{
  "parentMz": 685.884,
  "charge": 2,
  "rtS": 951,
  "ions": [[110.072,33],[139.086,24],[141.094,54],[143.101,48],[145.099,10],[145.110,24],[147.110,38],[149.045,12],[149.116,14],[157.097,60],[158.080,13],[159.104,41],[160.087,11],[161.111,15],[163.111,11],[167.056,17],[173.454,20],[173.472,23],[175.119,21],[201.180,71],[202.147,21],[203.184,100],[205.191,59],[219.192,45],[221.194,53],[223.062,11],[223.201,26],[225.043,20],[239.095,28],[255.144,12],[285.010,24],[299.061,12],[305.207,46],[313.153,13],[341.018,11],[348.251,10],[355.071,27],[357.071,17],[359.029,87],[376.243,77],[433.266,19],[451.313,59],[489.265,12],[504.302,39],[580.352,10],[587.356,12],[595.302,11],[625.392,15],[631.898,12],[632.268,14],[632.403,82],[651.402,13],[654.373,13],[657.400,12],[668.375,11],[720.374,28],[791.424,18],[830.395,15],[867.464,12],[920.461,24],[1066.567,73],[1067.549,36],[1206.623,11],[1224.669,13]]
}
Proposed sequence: [+304.2054]-AQSEAEK[+304.2054] [0.95]
Modifications: an iTRAQ 8-plex tag on the N-terminus and an iTRAQ 8-plex tag on K7
Theoretical neutral mass: 1369.7663 Da
Intensity explained: 19%
Bonds covered: 5 of 6
Precursor neutral mass: 1369.753 Da
Residues whose order the peaks leave open: S3-E4
Ions assigned: 305.207 intact tag, 348.251 a1, 376.243 b1, 451.313 y1, 489.265 y6-H2O++, 504.302 b2, 580.352 y2, 651.402 y3, 720.374 b4, 791.424 b5, 867.464 y5, 920.461 b6

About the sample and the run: The sample was obtained from Sus scrofa domesticus. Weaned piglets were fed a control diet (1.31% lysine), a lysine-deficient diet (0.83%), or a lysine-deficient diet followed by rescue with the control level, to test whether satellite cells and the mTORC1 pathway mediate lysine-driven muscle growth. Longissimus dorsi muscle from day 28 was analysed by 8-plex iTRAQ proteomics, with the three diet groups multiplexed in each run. Enzymatic digestion was performed using trypsin. Note that the data were acquired on Orbitrap Fusion with HCD fragmentation.